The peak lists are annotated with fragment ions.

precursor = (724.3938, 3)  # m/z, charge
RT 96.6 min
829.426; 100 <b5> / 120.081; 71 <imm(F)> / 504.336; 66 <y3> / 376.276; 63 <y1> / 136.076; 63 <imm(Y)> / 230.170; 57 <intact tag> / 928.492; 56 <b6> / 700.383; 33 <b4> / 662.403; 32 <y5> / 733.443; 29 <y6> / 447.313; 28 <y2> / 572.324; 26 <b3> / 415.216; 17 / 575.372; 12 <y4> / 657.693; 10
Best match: (+229.16)-EVNQEVYSFLASAGAK(+229.16)
ID confidence: very high
Chemical formula: C92[13C]8H157N21[15N]2O30
Intensity explained: 96%
Bonds covered: 10 of 15
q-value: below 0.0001
From protein: Aconitate hydratase, mitochondrial (aco2, Q6PEI6)
Observed mass: 2170.160 Da

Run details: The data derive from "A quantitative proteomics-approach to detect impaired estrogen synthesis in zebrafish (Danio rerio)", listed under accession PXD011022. Organism(s): Danio rerio. Conditions of this sample: material: testis; time: 21 days exposure. Digestion protease: trypsin. Data acquired on Q Exactive.